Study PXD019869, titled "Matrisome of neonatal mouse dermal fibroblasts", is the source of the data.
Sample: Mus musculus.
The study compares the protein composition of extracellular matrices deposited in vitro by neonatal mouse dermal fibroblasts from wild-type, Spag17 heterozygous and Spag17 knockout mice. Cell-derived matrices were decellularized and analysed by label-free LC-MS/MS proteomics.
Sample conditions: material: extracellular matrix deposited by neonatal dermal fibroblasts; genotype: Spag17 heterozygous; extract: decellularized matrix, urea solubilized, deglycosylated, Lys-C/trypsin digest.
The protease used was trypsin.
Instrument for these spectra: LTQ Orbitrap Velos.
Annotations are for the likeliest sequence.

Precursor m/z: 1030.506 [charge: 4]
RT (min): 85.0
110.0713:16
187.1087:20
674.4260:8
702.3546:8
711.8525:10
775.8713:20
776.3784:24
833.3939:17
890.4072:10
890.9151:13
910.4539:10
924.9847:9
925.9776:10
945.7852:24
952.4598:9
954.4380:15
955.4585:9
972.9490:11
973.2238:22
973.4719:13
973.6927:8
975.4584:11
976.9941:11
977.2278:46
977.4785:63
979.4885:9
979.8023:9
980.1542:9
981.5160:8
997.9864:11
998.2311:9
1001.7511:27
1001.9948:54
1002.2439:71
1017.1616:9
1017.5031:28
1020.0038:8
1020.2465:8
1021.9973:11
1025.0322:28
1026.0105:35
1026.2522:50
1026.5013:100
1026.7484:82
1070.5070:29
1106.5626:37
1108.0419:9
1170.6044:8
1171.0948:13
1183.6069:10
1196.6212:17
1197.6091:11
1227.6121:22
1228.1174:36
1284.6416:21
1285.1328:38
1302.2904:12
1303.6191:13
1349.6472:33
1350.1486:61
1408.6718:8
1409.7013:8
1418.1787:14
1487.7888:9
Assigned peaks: 110.0713 -> imm H; 187.1087 -> a2; 674.4260 -> y6; 702.3546 -> b13-H2O(2+); 775.8713 -> b14(2+); 776.3784 -> b14(2+) 13C; 833.3939 -> b15(2+); 890.4072 -> b16(2+); 890.9151 -> b16(2+) 13C; 924.9847 -> y16(2+); 945.7852 -> y24(3+); 954.4380 -> b17(2+); 979.4885 -> y25(3+); 981.5160 -> y17(2+); 1017.1616 -> y26(3+); 1017.5031 -> y26(3+) 13C; 1025.0322 -> y18(2+); 1026.0105 -> prec-H2O(4+); 1026.2522 -> prec-NH3(4+); 1026.5013 -> prec-NH3(4+) 13C; 1026.7484 -> prec-NH3(4+) 13C2; 1070.5070 -> b10; 1106.5626 -> y19(2+); 1170.6044 -> y20(2+); 1183.6069 -> b11; 1196.6212 -> y10; 1227.6121 -> y21(2+); 1228.1174 -> y21(2+) 13C; 1284.6416 -> b12; 1285.1328 -> y22(2+); 1302.2904 -> y34(3+); 1349.6472 -> y23(2+); 1350.1486 -> y23(2+) 13C; 1408.6718 -> y12; 1418.1787 -> y24(2+)
Best candidate: DVPGDRTTIDLTHEDNQYSIGNLRPDTEYEVSLISR [fairly confident, 90%]
Mods: none; Intensity explained: 63%; Bond coverage: 15 of 35; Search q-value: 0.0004; Protein: Tenascin (Tnc, Q80YX1); Position in protein: 841-876; Precursor neutral mass: 4117.995 Da